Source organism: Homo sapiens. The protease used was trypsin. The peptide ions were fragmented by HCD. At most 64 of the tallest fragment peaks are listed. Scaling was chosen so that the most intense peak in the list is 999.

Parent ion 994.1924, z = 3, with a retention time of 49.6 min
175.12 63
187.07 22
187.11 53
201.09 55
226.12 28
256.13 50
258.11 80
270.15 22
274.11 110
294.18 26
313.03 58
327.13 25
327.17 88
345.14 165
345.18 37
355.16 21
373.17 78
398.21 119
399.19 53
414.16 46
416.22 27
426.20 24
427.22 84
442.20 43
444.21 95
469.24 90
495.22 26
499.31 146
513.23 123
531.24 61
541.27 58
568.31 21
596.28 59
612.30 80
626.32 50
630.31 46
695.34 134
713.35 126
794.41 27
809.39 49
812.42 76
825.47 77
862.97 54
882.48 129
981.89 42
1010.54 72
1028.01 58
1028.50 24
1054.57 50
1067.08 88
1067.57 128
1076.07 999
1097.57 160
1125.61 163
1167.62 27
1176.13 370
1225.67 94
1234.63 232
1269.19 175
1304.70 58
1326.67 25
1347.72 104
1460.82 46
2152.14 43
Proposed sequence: VSGEASVTVPTIDTYLLHSQGPQTPNIR
Confidence: 99%
Modifications: none
Formula: C130H210N36O44
Calculated mass: 2979.5302 Da
Error: +8.5 ppm
Explained intensity: 80%
Protein's organism: Homo sapiens
Neutral mass: 2979.555 Da
Stretches of unproven order: V1-S2, G3-E4, P10-D13, T14-Y15, P22-T24, P25-I27
Peak annotations:
y19^2+	1076.07
y21^2+	1176.13
y11	1234.63
y23^2+	1269.19
internal SGEA	345.14
y20^2+	1125.61
y10	1097.57
y4	499.31
y8	882.48
y19-NH3^2+	1067.57
b8-H2O	713.35
b6-H2O	513.23
internal SGE	274.11
y12	1347.72
b5	444.21
y22^2+	1225.67
y19-H2O^2+	1067.08
internal PQT	327.17
internal PTID	427.22
b7-H2O	612.30
internal GEA	258.11
b4	373.17
y7	825.47
b9-H2O	812.42
y9	1010.54
y1	175.12
b6	531.24
y24^2+	1304.70
internal EA	201.09
y15^2+	862.97
b2	187.11
y13	1460.82
b7	630.31
a4	345.18
b3-H2O	226.12
a5	416.22
y21-NH3^2+	1167.62
b5-H2O	426.20
internal GE	187.07
b4-H2O	355.16